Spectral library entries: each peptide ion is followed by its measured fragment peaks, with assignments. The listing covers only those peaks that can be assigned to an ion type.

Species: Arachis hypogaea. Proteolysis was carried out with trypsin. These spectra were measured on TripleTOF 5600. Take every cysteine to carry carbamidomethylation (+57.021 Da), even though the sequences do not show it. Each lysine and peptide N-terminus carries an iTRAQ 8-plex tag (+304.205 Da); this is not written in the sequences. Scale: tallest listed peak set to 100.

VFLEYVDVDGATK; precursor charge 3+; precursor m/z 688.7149
305.213; 37 intact tag
404.278; 69 b1
451.314; 100 y1
551.355; 25 b2
552.362; 29 y2
664.434; 25 b3
793.479; 32 b4
956.541; 22 b5
Conf.: 99%

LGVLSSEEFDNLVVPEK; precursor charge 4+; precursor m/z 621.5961
259.090; 7 int(EE)
263.103; 8 int(FD)
305.212; 16 intact tag
377.146; 8 int(FDN)
418.293; 47 b1
451.318; 54 y1
475.315; 69 b2
546.388; 21 a3
574.385; 100 b3
580.367; 16 y2
677.413; 36 y3
687.461; 40 b4
756.505; 9 b5-H2O
774.500; 13 b5
776.476; 18 y4
990.567; 11 b7
1119.604; 20 b8
1608.828; 13 b12
Conf.: 99%

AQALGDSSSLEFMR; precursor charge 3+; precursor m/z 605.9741
158.094; 9 y1-NH3
175.118; 26 y1
289.135; 13 y2-NH3
376.243; 58 b1
436.204; 11 y3-NH3
453.228; 25 y3
476.312; 13 a2
504.305; 94 b2
547.350; 17 a3
575.341; 100 b3
582.266; 15 y4
688.434; 9 b4
695.347; 10 y5
782.390; 21 y6
869.416; 17 y7
956.458; 16 y8
1071.462; 8 y9
1110.488; 9 y10-H2O
1128.494; 28 y10
Conf.: 99%

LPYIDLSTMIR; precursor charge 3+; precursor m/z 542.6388
136.075; 8 imm Y
175.120; 12 y1
271.175; 10 y2-NH3
418.297; 100 b1
520.296; 15 y4
607.323; 16 y5
678.405; 14 b3
720.416; 15 y6
835.420; 17 y7
906.518; 7 b5
948.520; 9 y8
Conf.: 99%

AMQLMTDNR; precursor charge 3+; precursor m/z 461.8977
104.054; 17 imm M
158.093; 7 y1-NH3
175.118; 16 y1
272.135; 16 y2-NH3
289.165; 59 y2
305.210; 10 intact tag
348.250; 9 a1
376.246; 100 b1
404.184; 11 y3
479.288; 10 a2
488.206; 6 y4-NH3
505.232; 28 y4
507.293; 30 b2
607.356; 4 a3
635.357; 16 b3
636.278; 38 y5
749.350; 17 y6
Conf.: 99%